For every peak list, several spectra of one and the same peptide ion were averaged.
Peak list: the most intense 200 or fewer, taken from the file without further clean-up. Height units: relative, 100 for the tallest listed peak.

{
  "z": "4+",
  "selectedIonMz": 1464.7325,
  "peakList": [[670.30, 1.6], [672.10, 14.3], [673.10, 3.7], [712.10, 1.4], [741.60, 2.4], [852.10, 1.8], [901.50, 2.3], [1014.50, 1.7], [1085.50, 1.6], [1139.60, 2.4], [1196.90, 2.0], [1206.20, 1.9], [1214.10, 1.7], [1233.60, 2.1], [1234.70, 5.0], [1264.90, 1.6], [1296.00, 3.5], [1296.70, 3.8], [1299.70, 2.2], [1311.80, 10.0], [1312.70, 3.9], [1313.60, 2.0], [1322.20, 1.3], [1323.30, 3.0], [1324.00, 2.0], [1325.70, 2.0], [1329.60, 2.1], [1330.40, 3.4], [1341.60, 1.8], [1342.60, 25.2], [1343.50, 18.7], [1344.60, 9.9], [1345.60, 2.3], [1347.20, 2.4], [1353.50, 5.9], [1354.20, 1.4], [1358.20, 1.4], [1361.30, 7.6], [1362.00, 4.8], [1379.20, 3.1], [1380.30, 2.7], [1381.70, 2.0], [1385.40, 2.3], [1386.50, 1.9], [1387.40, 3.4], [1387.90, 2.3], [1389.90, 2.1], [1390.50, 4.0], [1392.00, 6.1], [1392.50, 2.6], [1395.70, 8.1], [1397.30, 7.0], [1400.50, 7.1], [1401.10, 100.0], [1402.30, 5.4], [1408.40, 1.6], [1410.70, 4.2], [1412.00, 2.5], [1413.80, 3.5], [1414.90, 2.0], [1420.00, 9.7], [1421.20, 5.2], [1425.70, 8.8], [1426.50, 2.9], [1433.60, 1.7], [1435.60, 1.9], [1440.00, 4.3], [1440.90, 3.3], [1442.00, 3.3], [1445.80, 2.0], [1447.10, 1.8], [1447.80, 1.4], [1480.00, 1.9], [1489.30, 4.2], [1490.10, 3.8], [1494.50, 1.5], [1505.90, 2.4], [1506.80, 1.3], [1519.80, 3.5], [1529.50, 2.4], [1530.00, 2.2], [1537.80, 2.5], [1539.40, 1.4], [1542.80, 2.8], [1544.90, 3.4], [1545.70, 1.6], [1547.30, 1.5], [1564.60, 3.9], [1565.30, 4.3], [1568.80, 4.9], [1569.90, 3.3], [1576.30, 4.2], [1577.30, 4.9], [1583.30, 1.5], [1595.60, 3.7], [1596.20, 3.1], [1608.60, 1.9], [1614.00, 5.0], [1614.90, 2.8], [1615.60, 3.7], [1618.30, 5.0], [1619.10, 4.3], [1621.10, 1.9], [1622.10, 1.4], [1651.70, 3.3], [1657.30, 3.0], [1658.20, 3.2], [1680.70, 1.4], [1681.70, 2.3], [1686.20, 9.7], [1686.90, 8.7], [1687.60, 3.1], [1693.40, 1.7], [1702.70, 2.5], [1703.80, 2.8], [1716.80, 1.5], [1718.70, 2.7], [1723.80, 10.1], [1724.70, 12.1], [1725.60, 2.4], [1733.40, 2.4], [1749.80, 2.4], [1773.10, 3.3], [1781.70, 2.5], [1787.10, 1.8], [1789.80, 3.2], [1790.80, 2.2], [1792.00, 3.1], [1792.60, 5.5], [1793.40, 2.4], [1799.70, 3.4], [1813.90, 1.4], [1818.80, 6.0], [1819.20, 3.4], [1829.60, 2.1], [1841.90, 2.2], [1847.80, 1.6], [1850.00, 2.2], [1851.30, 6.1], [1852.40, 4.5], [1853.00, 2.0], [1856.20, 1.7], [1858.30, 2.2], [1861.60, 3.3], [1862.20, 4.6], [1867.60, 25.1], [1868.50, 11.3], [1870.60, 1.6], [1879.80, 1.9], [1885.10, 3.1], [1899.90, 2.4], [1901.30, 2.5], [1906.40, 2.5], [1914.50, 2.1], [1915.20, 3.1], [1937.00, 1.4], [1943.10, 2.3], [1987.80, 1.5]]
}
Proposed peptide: ASVPEGFLSELTQQLAQATGKPAQYIAVHVVPDQLMTFSGTSDPC[Carbamidomethyl]ALC[Carbamidomethyl]SLHSIGK - probable, 90%
Mods: carbamidomethylation on C45 and carbamidomethylation on C48; Formula: C257H408N68O82S3; Monoisotopic mass: 5854.9009 Da; Matched intensity: 29%; Species: Rattus norvegicus; Order taken from the database: A1-L8, S9-A16, Q17-A27, V28-V31, P32-F38, S39-D43, P44-L47, C48-K55
Interpreted peaks: 901.50 y8, 1342.60 y12, 672.10 y12 2+, 1789.80 y17, 1311.80 y24 2+, 1395.70 y39 3+, 1686.20 y47 3+, 1401.10 b27 2+, 1723.80 y48 3+ or b33 2+, 1343.50 y12 13C, 1790.80 y17 13C

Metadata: Sample: Rattus norvegicus. Method used for fragmentation: CID. MS2 resolution: low (0.5 m/z tolerance).